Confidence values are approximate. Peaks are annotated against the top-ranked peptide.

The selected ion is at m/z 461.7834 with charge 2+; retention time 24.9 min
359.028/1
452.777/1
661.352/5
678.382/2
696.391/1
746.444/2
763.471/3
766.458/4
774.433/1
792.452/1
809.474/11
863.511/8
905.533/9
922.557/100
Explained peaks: y7 at 766.458 | b6 at 678.382 | b6-NH3 at 661.352 | b7-NH3 at 774.433 | precursor-H2O^2 at 452.777 | precursor at 922.557
Peptide call: RPRPGNIL
Probability correct: 90%
PTMs: none; Calculated monoisotopic mass: 921.5508 Da; Backbone bonds with an ion: 2 of 7; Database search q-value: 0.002; Species: Homo sapiens; Observed mass: 921.552 Da

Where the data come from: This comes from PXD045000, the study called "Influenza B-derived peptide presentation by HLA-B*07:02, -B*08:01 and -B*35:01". The sample originates from Homo sapiens. Conditions of this sample: strain: C1R.B*07:02; material: B-lymphoblastoid cells; genotype: transfected with HLA-B*07:02; treatment: uninfected; extract: HLA class I peptides immunopurified with W6/32 antibody; fraction: pool 4. Sample preparation did not include digestion with a protease. Mass spectrometer used: Q Exactive.